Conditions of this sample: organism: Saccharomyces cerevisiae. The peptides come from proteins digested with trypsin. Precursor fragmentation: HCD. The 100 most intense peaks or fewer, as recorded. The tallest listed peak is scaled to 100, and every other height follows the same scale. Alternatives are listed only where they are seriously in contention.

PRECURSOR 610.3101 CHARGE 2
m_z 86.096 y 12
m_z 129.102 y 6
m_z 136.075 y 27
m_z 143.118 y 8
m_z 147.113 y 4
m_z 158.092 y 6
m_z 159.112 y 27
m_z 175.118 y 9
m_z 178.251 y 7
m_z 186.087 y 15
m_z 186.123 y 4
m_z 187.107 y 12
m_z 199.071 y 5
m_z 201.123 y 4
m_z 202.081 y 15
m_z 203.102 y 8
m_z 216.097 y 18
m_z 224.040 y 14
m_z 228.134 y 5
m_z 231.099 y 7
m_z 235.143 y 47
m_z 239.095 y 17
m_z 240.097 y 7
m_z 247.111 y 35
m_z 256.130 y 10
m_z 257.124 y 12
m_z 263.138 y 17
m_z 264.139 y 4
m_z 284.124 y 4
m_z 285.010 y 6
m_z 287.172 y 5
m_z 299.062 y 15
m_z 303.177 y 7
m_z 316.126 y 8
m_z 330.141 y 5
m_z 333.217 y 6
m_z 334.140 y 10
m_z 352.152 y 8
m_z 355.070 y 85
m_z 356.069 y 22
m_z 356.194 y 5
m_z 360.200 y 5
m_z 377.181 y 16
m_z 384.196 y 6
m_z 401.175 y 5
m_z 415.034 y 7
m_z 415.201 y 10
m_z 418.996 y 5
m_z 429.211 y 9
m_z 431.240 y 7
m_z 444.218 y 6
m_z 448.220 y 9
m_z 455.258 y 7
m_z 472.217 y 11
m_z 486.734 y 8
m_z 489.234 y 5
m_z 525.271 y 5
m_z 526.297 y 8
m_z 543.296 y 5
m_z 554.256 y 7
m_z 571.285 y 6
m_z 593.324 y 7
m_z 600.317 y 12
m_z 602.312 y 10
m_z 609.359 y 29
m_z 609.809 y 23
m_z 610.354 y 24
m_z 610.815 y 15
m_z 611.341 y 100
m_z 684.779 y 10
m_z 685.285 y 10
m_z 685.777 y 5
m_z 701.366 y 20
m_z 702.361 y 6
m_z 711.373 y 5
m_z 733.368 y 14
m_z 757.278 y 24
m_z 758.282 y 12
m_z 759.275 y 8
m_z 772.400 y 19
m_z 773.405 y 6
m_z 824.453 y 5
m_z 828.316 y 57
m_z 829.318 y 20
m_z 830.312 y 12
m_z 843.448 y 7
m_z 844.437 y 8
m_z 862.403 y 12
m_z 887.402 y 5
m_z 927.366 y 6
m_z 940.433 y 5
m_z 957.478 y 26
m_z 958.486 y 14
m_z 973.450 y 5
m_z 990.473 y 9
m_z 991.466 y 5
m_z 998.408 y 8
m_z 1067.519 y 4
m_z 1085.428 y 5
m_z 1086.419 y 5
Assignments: 247.11 y2+ +PM, 415.20 y4+ +PA, 543.30 y5+ +K, 600.32 y6+ +G, 701.37 y7+ +T, 772.40 y8+ +A, 843.45 y9+ +A, 957.48 y10+ +N, 263.14 b2+ +YV, 377.18 b3+ +N, 448.22 b4+ +A, 235.14 a2+, 257.12 internal NAA, 287.17 internal TGK, 356.19 internal VNAA, 136.08 imm Y, 264.14 b2+ isotope, 773.41 y8+ isotope, 958.49 y10+ isotope
Putative IDs:
- YVNAATGKPAPM (99%)
Mods: none; Formula: C54H86N14O16S; Theoretical neutral mass: 1218.6067 Da; Mass error: -0.9 ppm; Share of listed intensity explained: 23%; Bond coverage: 8 of 11; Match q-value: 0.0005